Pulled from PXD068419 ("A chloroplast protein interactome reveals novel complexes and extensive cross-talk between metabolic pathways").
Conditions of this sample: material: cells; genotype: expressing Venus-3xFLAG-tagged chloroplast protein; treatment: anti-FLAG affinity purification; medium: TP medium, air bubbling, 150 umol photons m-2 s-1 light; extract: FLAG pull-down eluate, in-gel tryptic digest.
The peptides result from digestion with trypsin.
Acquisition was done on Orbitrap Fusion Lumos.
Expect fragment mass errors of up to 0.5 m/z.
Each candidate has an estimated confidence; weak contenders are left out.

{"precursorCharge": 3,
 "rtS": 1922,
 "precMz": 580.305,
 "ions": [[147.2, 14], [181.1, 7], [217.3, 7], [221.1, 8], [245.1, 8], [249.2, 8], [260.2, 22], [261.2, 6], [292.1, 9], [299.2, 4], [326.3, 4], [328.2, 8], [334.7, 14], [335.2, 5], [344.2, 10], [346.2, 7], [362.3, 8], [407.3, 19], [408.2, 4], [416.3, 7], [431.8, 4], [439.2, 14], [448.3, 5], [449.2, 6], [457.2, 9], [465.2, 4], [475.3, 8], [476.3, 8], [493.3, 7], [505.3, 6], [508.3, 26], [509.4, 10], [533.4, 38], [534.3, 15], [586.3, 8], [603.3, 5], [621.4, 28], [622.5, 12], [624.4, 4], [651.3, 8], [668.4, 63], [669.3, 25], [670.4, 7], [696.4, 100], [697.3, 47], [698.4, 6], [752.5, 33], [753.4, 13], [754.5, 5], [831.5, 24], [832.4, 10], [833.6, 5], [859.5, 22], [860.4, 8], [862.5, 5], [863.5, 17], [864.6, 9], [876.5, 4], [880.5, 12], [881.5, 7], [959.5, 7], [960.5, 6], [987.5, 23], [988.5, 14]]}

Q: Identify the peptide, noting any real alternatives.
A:
1. TRAFGYYQMITFLK: very strong, 99%

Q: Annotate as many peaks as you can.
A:
147.2 y1+
260.2 y2+
407.3 y3+
408.2 y3+ isotope
476.3 b4+
505.3 a5+
508.3 y4+
509.4 y4+ isotope
533.4 b5+
534.3 b5+ isotope
621.4 y5+
622.5 y5+ isotope
668.4 a6+
696.4 b6+
697.3 b6+ isotope
752.5 y6+
753.4 y6+ isotope
859.5 b7+
860.4 b7+ isotope
862.5 y7-H2O+
863.5 y7-NH3+
864.6 y7-NH3+ isotope
880.5 y7+
881.5 y7+ isotope
987.5 b8+
988.5 b8+ isotope

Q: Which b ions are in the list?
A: b4, b5, b6, b7 and b8.